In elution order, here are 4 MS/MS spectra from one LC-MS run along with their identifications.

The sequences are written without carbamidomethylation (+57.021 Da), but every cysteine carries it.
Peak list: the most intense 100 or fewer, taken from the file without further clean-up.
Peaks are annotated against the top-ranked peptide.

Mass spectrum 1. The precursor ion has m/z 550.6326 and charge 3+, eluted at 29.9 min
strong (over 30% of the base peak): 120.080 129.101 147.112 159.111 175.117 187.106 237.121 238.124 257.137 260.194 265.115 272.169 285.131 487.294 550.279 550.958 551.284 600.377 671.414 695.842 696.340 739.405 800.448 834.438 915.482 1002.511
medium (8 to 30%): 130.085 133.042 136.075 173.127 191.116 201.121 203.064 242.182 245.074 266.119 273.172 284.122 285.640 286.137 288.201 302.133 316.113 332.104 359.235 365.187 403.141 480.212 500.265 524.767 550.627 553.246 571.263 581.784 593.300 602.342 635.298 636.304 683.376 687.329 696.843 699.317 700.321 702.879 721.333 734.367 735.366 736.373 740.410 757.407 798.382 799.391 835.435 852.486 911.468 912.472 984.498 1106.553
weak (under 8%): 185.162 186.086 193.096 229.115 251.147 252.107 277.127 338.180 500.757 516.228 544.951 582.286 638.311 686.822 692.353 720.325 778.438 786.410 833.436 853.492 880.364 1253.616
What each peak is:
ion	m/z
y1 +K	147.112
y2 +L	260.194
y5 +NID	602.342
y6 +H	739.405
y7 +L	852.486
y12(2+)	683.376
b2 +HF	285.131
b5 +GQT	571.263
b6 +Q	699.317
b7 +V	798.382
b8 +L	911.468
b9(2+) +H	524.767
b10(2+) +N	581.784
b12(2+) +ID	695.842
y1-H2O	129.101
y1-NH3	130.085
y2-H2O	242.182
b5-H2O	553.246
b5-H2O(2+)	277.127
b12-NH3(2+)	687.329
a2	257.137
p-NH3(3+)	544.951
p(3+)	550.627
immonium F	120.080
b2 13C	286.137
p(3+) 13C	550.958
b10(2+) 13C	582.286
b12(2+) 13C	696.340
b12(2+) 13C2	696.843
b6 13C	700.321
y6 13C	740.410
b7 13C	799.391
y7 13C	853.492
b8 13C	912.472
Top hit: HFGQTQVLHNIDLK [99%]

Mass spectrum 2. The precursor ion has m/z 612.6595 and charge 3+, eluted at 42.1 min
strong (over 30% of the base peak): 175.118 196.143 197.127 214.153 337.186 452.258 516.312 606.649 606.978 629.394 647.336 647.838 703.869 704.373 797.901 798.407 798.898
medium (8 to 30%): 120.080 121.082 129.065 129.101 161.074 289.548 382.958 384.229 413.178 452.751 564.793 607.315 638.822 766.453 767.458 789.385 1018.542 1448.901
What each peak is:
ion	m/z
y1 +R	175.118
y4 +LLD	516.312
y5 +L	629.394
y6 +H	766.453
y7(2+) +H	452.258
y8 +D	1018.542
y10(2+) +FQ	647.336
y11(2+) +I	703.869
y13(2+) +GM	797.901
y9-H2O(2+)	564.793
y10-NH3(2+)	638.822
y13-NH3(2+)	789.385
b4-NH3	413.178
a2	214.153
p-H2O(3+)	606.649
p-NH3(3+)	606.978
immonium F	120.080
p-NH3(3+) 13C	607.315
y10(2+) 13C	647.838
y11(2+) 13C	704.373
y13(2+) 13C	798.407
Top hit: QIGMIFQDHHLLLDR [99%]

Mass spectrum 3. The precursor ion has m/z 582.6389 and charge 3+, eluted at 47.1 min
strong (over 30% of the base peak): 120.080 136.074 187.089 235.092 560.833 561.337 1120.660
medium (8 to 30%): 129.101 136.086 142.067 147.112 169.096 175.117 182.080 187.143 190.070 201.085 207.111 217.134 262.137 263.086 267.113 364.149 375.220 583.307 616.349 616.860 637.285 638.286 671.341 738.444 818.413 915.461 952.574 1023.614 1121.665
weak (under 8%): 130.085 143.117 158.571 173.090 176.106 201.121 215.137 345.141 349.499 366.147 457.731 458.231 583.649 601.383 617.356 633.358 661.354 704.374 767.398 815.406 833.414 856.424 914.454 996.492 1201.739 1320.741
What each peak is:
ion	m/z
y1 +K	147.112
y2 +D	262.137
y3 +L	375.220
y5 +LL	601.383
y6 +H	738.444
y8 +TL	952.574
y9 +A	1023.614
y10 +P	1120.660
y10(2+)	560.833
y12 +AE	1320.741
b2 +MM	263.086
y1-H2O	129.101
y1-NH3	130.085
y11-H2O(2+)	616.349
a2	235.092
int. PA	169.096
int. AT	173.090
int. TL-CO	187.143
int. AE	201.085
int. TL	215.137
int. YAE	364.149
int. MYA	366.147
immonium Y	136.074
y10(2+) 13C	561.337
y10 13C	1121.665
Top hit: MMYAEPATLHLLLDK [99%]

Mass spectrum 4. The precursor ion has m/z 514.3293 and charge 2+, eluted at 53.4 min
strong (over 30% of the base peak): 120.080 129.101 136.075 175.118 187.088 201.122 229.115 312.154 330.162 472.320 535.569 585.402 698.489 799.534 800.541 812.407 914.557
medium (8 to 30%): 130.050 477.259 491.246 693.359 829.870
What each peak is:
ion	m/z
y1 +R	175.118
y4 +ALL	472.320
y5 +L	585.402
y6 +L	698.489
y7 +T	799.534
y8 +D	914.557
b2 +ID	229.115
b3 +T	330.162
b3-H2O	312.154
a2	201.122
y7 13C	800.541
Top hit: IDTLLALLR [99%]

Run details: The enzyme used for digestion was trypsin. Peptides were fragmented with HCD and the spectra were recorded on Orbitrap Exploris 480.